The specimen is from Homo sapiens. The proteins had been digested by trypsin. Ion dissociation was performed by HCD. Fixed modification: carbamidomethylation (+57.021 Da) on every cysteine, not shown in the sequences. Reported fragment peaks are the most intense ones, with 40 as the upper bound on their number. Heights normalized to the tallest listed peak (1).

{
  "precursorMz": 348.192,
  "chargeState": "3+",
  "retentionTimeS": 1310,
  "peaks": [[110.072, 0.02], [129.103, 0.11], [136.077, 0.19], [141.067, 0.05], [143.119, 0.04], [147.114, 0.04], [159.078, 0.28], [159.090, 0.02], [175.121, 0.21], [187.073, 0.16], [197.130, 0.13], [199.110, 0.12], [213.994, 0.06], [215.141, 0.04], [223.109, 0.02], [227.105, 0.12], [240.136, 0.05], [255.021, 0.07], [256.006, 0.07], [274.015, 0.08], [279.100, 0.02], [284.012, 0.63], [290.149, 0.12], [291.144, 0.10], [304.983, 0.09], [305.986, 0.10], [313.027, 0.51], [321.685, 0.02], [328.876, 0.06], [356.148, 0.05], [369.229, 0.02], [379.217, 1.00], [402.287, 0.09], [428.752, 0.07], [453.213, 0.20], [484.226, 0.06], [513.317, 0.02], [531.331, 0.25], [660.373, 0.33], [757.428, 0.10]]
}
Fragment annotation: 159.078: a2+; 175.121: y1+; 187.073: b2+; 197.130: internal-VP; 199.110: internal-PE-CO; 227.105: internal-PE; 321.685: y5-H2O++; 356.148: internal-PEE; 379.217: y6++; 402.287: y3+; 428.752: y7++; 513.317: y4-H2O+; 531.331: y4+; 660.373: y5+; 757.428: y6+
Leading candidate: DAVPEEVKR
Chance of being right: 99%
Elemental formula: C44H75N13O16
From protein: von Willebrand factor A domain-containing protein 8 (VWA8, A3KMH1)
Residues: 1605-1613
Observed mass: 1041.554 Da